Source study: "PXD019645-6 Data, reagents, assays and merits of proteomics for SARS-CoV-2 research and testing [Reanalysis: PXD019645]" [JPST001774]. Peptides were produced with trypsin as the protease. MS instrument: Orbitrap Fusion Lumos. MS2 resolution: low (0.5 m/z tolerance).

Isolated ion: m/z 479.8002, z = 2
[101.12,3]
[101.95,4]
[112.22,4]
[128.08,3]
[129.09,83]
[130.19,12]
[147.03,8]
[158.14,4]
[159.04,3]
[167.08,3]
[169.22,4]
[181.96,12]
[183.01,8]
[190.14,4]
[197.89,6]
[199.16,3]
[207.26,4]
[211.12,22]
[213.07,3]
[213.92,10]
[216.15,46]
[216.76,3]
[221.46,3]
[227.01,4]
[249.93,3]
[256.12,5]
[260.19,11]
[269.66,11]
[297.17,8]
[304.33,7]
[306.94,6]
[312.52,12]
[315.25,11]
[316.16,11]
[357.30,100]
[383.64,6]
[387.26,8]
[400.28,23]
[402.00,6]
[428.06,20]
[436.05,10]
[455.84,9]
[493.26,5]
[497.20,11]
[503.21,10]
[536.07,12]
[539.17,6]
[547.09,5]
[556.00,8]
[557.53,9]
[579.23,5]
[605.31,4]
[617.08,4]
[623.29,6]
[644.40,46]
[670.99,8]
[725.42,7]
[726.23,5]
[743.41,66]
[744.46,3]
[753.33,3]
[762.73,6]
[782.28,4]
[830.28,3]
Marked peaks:
- y1-H2O, 129.09
- y1, 147.03
- b2-NH3, 199.16
- b2, 216.15
- y2, 260.19
- b3-H2O, 297.17
- b3, 315.25
- y3, 357.30
- b5, 503.21
- y5, 557.53
- y6, 644.40
- y7-H2O, 725.42
- y7, 743.41
- y7 13C, 744.46
Top candidate: SKVSTVPLK (confidence 0.99)
Elemental formula: C43H79N11O13
Monoisotopic mass: 957.5859 Da
Precursor error: -0.0 ppm
Bond coverage: 7 of 8
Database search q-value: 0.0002